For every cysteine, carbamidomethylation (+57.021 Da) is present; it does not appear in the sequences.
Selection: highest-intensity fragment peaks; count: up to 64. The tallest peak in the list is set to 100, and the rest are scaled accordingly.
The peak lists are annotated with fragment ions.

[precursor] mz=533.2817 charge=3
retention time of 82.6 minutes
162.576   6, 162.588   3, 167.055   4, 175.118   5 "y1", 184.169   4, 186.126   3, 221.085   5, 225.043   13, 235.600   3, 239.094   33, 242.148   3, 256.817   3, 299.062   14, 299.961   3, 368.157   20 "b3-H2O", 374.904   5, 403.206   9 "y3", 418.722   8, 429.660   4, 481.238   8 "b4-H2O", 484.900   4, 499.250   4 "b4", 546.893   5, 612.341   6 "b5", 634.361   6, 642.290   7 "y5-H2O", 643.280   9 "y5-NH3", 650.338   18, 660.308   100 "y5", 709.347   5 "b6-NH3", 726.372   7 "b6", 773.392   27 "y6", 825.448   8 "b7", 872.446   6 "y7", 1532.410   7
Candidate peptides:
#1 EQQILNVLQENNR | very strong
Elemental formula: C66H112N22O24 | Mass error: +0.8 ppm | Matched intensity: 59% | Bond coverage: 7 of 12 | Protein: Endoribonuclease LACTB2 (LOC113120702, A0A6P6RLS6) | Location: 221-233 | Observed mass: 1596.823 Da | Residues the ladder does not order: E1-I4, Q9-E10

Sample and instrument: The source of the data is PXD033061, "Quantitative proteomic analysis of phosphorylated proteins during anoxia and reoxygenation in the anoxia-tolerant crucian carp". The sample comes from Carassius carassius. Conditions of this sample: material: brain; extract: phosphopeptides (TiO2 enrichment). Proteins were digested with trypsin. The mass spectrometer was Q Exactive.